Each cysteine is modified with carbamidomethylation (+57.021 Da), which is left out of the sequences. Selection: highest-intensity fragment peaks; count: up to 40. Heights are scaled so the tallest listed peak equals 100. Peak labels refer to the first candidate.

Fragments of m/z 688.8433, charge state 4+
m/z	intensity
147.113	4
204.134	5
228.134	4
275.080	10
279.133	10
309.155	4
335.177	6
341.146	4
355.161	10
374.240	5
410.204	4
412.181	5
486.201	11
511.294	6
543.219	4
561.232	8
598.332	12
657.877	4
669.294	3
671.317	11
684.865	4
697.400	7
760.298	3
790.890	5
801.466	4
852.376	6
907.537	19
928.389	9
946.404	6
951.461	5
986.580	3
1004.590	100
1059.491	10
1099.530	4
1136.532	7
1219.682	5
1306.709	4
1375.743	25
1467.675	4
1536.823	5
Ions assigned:
y(1): 147.113
y(2): 204.134
y(4): 374.240
y(5): 511.294
y(6): 598.332
y(7): 697.400
y(9): 907.537
y(10): 1004.590
y(12): 1219.682
y(13): 1306.709
y(15)(2+): 790.890
b(6): 760.298
b(8): 946.404
b(9): 1059.491
y(10)-18: 986.580
b(8)-18: 928.389
internal-IN: 228.134
internal-NC: 275.080
internal-SQPP: 410.204
Sequences that fit:
#1 NNKNECVSLINCSSQPPLVSHGIGK	very strong
Modifications: only the fixed ones | Calculated mass: 2751.3432 Da | Mass error: +0.3 ppm | Species: Cricetulus griseus | Order not fixed by the main ion series: N1-C6, V7-S8, N11-C12, S14-Q15, P17-L18, G22-I23

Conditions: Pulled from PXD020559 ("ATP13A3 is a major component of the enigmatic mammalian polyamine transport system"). Sample origin: Cricetulus griseus. The study asks why mutant Chinese hamster ovary cells (CHO-MG) take up less polyamine and resist the polyamine synthesis inhibitor MGBG. Label-free membrane proteomics compared four biological replicates each of wild-type CHO and CHO-MG cells, alongside genome sequencing and knockdown or complementation of ATP13A3. Experimental condition: strain: CHO cells; material: cells; extract: membrane fraction. enzyme=trypsin. Spectrometer: Q Exactive HF. These are deconvoluted peaks, so an ion of higher charge, the precursor included, can appear at its 1+ m/z.